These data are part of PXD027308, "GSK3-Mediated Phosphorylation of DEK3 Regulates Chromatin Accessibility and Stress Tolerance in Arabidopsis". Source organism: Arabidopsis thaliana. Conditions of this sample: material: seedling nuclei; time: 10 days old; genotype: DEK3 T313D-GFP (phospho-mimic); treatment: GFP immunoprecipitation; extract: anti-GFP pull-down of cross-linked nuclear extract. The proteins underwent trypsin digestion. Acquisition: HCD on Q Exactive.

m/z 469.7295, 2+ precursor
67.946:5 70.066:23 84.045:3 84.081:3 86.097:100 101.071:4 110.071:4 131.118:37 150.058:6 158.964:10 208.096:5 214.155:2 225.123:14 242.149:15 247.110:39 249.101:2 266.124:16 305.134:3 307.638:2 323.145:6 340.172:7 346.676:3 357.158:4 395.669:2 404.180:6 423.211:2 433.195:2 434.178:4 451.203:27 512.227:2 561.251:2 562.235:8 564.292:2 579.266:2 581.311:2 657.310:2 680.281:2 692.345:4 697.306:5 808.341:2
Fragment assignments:
- 150.058: y1+
- 247.110: y2+
- 512.227: y4+
- 697.306: y6+
- 242.149: b2+
- 564.292: b5+
- 692.345: b6+
- 346.676: b6++
- 357.158: y3-H2O+
- 680.281: y6-NH3+
- 808.341: y7-NH3+
- 225.123: b2-NH3+
- 214.155: a2+
- 266.124: QH internal
- 323.145: GQH internal
- 451.203: QGQH internal
- 70.066: Imm-P
- 84.045: Imm-Q-NH3
- 86.097: Imm-L/I
- 101.071: Imm-Q
- 110.071: Imm-H
Possible identities:
- LQGQHQPM | 98%
Chemical formula: C39H63N13O12S; Calculated mass: 937.4440 Da; Mass error: +0.5 ppm; Matched intensity: 73%; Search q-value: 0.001; Measured neutral mass: 937.444 Da